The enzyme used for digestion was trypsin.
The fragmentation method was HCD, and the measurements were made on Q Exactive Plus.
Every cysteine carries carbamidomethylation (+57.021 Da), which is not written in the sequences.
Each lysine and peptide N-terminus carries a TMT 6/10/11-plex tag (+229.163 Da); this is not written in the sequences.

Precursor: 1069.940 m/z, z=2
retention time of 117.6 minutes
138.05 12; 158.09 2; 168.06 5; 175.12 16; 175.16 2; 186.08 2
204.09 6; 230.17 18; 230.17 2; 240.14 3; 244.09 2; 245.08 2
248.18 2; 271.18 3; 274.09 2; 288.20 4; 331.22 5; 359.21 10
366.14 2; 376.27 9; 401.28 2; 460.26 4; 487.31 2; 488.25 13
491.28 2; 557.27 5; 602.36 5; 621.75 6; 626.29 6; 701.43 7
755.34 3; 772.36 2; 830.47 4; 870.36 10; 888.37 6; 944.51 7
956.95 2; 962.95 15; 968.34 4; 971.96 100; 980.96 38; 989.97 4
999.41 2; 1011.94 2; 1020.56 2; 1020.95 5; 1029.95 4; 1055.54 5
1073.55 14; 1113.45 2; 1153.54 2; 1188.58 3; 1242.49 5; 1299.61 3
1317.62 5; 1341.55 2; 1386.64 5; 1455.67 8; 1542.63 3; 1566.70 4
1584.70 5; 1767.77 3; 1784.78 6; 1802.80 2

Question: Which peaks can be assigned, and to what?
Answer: 158.09: y1-NH3, 175.12: y1, 230.17: tag ion, 271.18: y2-NH3, 288.20: y2, 331.22: a1, 359.21: b1, 401.28: y3, 460.26: a2, 488.25: b2, 557.27: b3-H3PO4, 602.36: y5, 701.43: y6, 830.47: y7, 944.51: y8, 968.34: b6-H3PO4, 1020.95: parent-H3PO4^2, 1055.54: y9-H2O, 1073.55: y9, 1188.58: y10, 1299.61: y11-H2O, 1317.62: y11, 1386.64: y12-H3PO4

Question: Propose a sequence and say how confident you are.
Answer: EES[Phospho]S[Phospho]EDENEVSNILR
Estimated confidence: secure

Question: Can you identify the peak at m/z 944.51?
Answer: The signal at m/z 944.51 corresponds to y8, namely the last 8 residues (NEVSNILR), charge 1+.

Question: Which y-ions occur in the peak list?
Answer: y1, y2, y3, y5, y6, y7, y8, y9, y10 and y11.